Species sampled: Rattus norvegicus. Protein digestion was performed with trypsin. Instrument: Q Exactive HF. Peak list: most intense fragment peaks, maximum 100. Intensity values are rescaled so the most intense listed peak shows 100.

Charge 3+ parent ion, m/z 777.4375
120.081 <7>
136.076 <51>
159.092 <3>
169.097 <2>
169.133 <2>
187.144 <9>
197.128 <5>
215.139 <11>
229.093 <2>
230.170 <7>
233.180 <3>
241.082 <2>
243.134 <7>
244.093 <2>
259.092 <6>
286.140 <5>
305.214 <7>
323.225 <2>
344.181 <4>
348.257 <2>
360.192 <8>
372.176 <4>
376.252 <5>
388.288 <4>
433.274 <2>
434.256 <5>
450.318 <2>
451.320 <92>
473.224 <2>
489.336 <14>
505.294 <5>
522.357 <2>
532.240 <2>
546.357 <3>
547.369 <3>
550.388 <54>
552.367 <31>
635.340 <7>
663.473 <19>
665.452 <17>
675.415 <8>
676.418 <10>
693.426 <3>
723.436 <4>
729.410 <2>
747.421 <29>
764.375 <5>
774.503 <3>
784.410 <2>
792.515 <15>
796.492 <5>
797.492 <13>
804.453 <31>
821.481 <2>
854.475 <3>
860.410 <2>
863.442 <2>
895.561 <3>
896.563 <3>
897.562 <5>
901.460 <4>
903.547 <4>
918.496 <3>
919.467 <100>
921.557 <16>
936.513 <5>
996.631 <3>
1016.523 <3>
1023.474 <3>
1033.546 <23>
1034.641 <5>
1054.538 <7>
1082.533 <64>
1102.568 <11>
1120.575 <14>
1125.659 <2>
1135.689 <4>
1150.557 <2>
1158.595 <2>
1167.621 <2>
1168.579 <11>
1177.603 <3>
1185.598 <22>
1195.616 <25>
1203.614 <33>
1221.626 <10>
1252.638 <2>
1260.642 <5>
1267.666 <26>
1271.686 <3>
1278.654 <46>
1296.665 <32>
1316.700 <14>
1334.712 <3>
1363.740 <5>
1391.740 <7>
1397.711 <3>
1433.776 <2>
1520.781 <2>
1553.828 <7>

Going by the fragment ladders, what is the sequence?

The precursor ion at m/z 777.4375 carries charge 3+, so its neutral mass is 2329.291 Da.

Stepping through the y ions from the C-terminus, beginning from water plus a proton (19.018):
y1 451.320: +432.302 = K(+304.21)
y2 550.388: +99.068 = V
y3 663.473: +113.085 = L/I
y4 792.515: +129.042 = E
y5 921.557: +129.042 = E
y6 1034.641: +113.084 = L/I
y7 1135.689: +101.048 = T
Beyond the last y ion, up to the whole peptide (MH+): 1194.61 = residues not identified by this step

Reading the b ions from the N-terminus, with a proton (1.007) as the start:
b1 434.256: +433.249 = E with the terminal +304.21
b2 505.294: +71.038 = A
b4 747.421: +242.127 = a gap (could be E + L/I, in either order)
b6 919.467: +172.046 = a gap (could be D + G, in either order)
b7 1082.533: +163.066 = Y
b8 1195.616: +113.083 = L/I
b9 1296.665: +101.049 = T

Result: [TMTpro]-EA[242.127 Da][172.046 Da]YLTLEELVK[TMTpro], incomplete where a mass is shown. I and L are not distinguished.

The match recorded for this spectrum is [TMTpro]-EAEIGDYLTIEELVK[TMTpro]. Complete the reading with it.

242.127 = EI (calculated 242.127)
172.046 = GD (calculated 172.048)
Total: 2329.291 Da calculated, 2329.291 Da from the precursor.

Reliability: very high
Ions assigned: 136.076 [Y immonium]; 187.144 [internal LT-CO]; 197.128 [internal LT-H2O]; 215.139 [internal LT]; 241.082 [internal EE-H2O]; 243.134 [internal EI]; 259.092 [internal EE]; 286.140 [internal IGD]; 305.214 [cleaved tag]; 344.181 [internal TIE]; 372.176 [internal IEE]; 434.256 [b1]; 451.320 [y1]; 473.224 [internal TIEE]; 505.294 [b2]; 550.388 [y2]; 663.473 [y3]; 729.410 [b4-H2O]; 747.421 [b4]; 774.503 [y4-H2O]; 792.515 [y4]; 901.460 [b6-H2O]; 903.547 [y5-H2O]; 919.467 [b6]; 921.557 [y5]; 1034.641 [y6]; 1054.538 [a7]; 1082.533 [b7]; 1135.689 [y7]; 1167.621 [a8]; 1177.603 [b8-H2O]; 1195.616 [b8]; 1278.654 [b9-H2O]; 1296.665 [b9]; 1391.740 [b10-H2O]; 1520.781 [b11-H2O]
Further peaks fit a co-eluting peptide: [TMTpro]-ALWENNSTIVVMLTK[TMTpro] [z=3] - 489.336 [b2]; 552.367 [y2]; 665.452 [y3]; 675.415 [b3]; 796.492 [y4]; 804.453 [b4]; 895.561 [y5]; 918.496 [b5]